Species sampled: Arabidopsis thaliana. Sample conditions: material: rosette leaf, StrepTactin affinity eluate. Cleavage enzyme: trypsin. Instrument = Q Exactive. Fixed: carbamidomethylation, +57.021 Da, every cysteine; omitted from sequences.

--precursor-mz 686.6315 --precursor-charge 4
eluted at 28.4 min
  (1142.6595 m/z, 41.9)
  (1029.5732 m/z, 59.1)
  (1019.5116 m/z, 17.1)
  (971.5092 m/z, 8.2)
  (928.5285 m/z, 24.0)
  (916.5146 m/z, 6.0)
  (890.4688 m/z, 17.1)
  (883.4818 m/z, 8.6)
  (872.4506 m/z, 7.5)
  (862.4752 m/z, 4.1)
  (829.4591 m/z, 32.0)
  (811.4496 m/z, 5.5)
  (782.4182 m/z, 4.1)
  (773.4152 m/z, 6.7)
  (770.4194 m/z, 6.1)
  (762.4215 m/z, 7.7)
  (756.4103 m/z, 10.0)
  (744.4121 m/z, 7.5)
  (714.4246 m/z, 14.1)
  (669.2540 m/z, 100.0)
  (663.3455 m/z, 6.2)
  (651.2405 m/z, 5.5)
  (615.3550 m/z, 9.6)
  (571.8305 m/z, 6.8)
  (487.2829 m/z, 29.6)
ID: EIAGVFGKTTQVQEILTVDVKPGWK, probability 0.90
PTMs: none
Mass error: +0.5 ppm
Cleavages seen: 6 of 24
Order taken from the database: E1-I15, K21-K25
Identified fragments: 571.8305 [y10++], 615.3550 [y5], 714.4246 [y6], 811.4496 [y7-H2O], 829.4591 [y7], 928.5285 [y8], 1029.5732 [y9], 1142.6595 [y10]